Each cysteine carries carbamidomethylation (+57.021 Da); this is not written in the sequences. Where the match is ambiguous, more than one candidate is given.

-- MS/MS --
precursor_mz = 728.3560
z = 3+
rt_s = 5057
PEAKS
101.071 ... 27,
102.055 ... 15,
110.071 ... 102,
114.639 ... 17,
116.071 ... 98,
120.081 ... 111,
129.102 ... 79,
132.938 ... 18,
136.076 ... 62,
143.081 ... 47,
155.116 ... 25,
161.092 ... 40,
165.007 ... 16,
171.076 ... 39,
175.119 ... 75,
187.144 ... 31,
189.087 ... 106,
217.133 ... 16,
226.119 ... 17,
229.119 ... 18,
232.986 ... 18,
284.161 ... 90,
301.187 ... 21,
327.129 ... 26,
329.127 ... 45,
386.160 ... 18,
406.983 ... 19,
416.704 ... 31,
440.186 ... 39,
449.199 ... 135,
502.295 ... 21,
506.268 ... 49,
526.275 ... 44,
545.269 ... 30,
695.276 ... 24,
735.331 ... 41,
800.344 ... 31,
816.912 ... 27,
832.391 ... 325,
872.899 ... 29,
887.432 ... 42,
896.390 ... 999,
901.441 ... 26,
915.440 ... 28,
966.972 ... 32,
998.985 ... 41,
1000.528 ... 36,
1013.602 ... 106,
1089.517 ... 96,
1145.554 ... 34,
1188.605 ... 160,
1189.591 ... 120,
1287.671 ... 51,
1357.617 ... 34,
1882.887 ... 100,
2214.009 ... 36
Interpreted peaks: y1 175.119, y7 896.390, b2 189.087, b10++ 545.269, b11 1188.605, b12 1287.671, y4-CH4SO 506.268, y7-CH4SO 832.391, y7-NH3++ 440.186, y10-CH4SO 1145.554, b2-H2O 171.076, b3-H2O 284.161, a2 161.092, internal PND 327.129, immonium H 110.071, immonium F 120.081
Best match: STIGAFLHFDVVPNDM(ox)TFR (90%)
Molecular formula: C99H147N25O29S
Precursor mass error: -2.5 ppm
Share of listed intensity explained: 57%
Bond coverage: 5 of 18
Source protein: Uncharacterized protein, isoform B (Dmel\CG15824, Q9VPV1)
Taxon: Drosophila melanogaster
Observed mass: 2182.046 Da
Order not fixed by the main ion series: S1-T2, I3-D10, P13-F18

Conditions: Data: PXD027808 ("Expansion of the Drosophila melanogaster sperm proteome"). The material is from Drosophila melanogaster. Experimental condition: strain: w1118; material: sperm from seminal vesicles; time: 7 days old; medium: cornmeal medium. The proteins were cleaved with trypsin. Acquired on Q Exactive.